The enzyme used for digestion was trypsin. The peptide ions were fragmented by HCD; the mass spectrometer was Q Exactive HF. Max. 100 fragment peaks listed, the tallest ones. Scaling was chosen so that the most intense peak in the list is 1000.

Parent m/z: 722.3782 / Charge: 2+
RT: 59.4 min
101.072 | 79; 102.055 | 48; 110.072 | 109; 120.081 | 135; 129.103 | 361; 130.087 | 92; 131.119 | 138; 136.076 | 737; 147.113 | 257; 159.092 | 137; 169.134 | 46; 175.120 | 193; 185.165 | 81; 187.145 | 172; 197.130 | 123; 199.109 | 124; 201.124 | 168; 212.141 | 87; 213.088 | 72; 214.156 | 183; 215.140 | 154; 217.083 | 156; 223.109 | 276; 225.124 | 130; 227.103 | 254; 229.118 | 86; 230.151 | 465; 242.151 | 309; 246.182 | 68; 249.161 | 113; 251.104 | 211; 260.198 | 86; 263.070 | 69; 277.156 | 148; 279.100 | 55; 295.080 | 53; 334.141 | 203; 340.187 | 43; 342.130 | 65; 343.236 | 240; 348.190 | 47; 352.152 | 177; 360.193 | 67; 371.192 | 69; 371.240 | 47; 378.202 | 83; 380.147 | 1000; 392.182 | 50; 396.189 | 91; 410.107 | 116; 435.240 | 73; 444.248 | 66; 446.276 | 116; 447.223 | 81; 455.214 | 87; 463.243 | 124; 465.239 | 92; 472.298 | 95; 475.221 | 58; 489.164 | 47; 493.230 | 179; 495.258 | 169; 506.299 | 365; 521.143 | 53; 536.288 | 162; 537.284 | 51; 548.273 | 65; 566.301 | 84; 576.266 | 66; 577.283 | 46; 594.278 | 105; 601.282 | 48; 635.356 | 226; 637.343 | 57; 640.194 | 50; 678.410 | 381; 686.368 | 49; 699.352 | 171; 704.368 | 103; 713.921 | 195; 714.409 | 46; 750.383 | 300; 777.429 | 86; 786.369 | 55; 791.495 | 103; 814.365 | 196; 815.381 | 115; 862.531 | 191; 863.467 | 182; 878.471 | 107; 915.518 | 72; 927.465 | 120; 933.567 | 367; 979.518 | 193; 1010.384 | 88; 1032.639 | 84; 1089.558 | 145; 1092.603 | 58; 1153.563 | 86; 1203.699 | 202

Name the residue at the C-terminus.
K = lysine.

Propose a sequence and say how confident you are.
#1 SYTLTTGM(ox)DLVVK, 99%

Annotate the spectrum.
129.103	y1-H2O
130.087	y1-NH3
136.076	immonium Y
147.113	y1
223.109	a2
246.182	y2
251.104	b2
334.141	b3-H2O
352.152	b3
447.223	b4-H2O
465.239	b4
548.273	b5-H2O
777.429	y7
878.471	y8
915.518	y9-CH4SO
979.518	y9
1092.603	y10

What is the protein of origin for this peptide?
Intraflagellar transport protein 27 homolog (IFT27, Q9BW83), residues 35 to 47.

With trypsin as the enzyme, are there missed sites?
Missed sites: 0.

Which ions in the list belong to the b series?
b2, b3 and b4.